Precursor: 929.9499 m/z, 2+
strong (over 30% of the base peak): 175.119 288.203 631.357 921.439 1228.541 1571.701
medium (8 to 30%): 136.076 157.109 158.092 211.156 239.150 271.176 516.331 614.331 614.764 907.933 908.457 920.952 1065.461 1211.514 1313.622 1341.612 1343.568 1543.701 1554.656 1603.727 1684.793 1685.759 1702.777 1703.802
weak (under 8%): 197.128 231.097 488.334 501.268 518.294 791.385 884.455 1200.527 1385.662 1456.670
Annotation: 175.119 [y1 +R] | 288.203 [y2 +L] | 518.294 [y4 +TE] | 1228.541 [y9] | 1343.568 [y10 +D] | 1456.670 [y11 +L] | 1603.727 [y12 +F] | 1702.777 [y13 +V] | 516.331 [b4] | 631.357 [b5 +D] | 791.385 [b6 +C[+57.0215]] | 1065.461 [b8 +C[+57.0215]N] | 614.764 [b9^2 +Y] | 1341.612 [b10 +I] | 1571.701 [b12 +TE] | 1684.793 [b13 +L] | 157.109 [y1-18] | 158.092 [y1-17] | 271.176 [y2-17] | 501.268 [y4-17] | 1211.514 [y9-17] | 1685.759 [y13-17] | 614.331 [b5-17] | 1554.656 [b12-17] | 1543.701 [a12] | 920.952 [precursor-18^2] | 921.439 [precursor-17^2] | 136.076 [immonium Y]
Peptide candidates: {"[+27.9949]-KVFLDC[+57.0215]C[+57.0215]NYITELR": "90%"}
Modified residues: formylation on the N-terminus, carbamidomethylation on C6 and carbamidomethylation on C7; Elemental formula: C81H127N21O25S2; Explained intensity: 88%; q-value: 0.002; Protein match: Complement C3 (C3, P01024); Residues: 722-735; Protein's organism: Homo sapiens

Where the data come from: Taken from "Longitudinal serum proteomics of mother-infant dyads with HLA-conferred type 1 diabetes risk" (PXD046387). This one is from Homo sapiens. The peptides result from digestion with trypsin. Precursors were fragmented using HCD; instrument: Q Exactive HF.